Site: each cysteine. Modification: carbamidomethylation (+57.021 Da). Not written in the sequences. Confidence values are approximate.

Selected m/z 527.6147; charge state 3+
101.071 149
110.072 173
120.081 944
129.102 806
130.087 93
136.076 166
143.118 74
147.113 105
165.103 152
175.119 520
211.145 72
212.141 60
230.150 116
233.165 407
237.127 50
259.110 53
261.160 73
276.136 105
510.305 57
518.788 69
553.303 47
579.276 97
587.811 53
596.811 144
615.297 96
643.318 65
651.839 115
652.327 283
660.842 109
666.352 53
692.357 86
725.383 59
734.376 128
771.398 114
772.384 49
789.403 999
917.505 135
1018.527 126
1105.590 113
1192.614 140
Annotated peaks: 175.119 (y(1) +R), 579.276 (y(3) +W(diox)W), 692.357 (y(4) +L), 789.403 (y(5) +P), 917.505 (y(6) +K), 1105.590 (y(8) +ST), 553.303 (y(8)(2+)), 1192.614 (y(9) +S), 596.811 (y(9)(2+)), 660.842 (y(10)(2+) +Q), 734.376 (y(11)(2+) +F), 261.160 (b(2) +IF), 772.384 (y(5)-NH3), 587.811 (y(9)-H2O(2+)), 651.839 (y(10)-H2O(2+)), 652.327 (y(10)-NH3(2+)), 233.165 (a(2)), 211.145 (internal-PL), 212.141 (internal-TK-H2O), 230.150 (internal-TK), 276.136 (internal-FQ), 615.297 (internal-PLW(diox)W), 101.071 (immonium Q), 120.081 (immonium F)
Candidate peptides:
- IFQSSTKPLW(diox)WR, 0.45
- IFQSSTKPLWW(diox)R, 0.45
The doubt is over which residue is modified.
Neutral mass: 1579.822 Da

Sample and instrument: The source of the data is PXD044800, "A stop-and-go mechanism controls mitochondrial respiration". In terms of species, the sample is from Saccharomyces cerevisiae. Mitochondria solubilised in digitonin for blue-native PAGE slices, or in Laemmli buffer for SDS-PAGE sections; in-gel tryptic digestion; nano-LC C18 reversed phase; Orbitrap Exploris 480, positive mode, data-dependent HCD MS/MS, label-free. Experimental condition: material: mitochondria. The proteins had been digested by trypsin. Acquisition instrument: Orbitrap Exploris 480.